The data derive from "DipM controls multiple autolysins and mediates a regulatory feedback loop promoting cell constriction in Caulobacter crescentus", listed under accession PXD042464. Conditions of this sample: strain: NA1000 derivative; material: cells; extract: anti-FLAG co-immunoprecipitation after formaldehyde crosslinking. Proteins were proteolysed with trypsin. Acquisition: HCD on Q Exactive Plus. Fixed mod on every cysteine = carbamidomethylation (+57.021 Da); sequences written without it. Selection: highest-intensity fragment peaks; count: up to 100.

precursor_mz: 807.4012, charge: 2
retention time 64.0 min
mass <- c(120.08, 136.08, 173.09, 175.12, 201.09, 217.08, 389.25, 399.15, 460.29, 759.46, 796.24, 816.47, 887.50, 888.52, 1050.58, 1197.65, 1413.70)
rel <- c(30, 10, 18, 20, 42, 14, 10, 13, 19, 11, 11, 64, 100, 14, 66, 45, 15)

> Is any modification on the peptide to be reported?
Modifications to report: none.

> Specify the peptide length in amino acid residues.
A total of 14 residues.

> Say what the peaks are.
175.12,y1 +R
389.25,y3 +LT
460.29,y4 +A
759.46,y6 +WI
816.47,y7 +G
887.50,y8 +A
1050.58,y9 +Y
1197.65,y10 +F
1413.70,y12 +SE
201.09,b2 +AE
399.15,b4-18
173.09,a2
217.08,internal ES
120.08,imm(F)
136.08,imm(Y)

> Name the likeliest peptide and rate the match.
{"AESEFYAGWIALTR": "99%"}

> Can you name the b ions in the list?
b2.

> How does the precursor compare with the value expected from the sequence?
Error in ppm: -0.4 (calculated m/z 807.4016).

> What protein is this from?
Soluble lytic murein transglycosylase SdpA (sdpA, A0A0H3C7P1), residues 339 to 352.

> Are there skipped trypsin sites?
Missed sites: 0.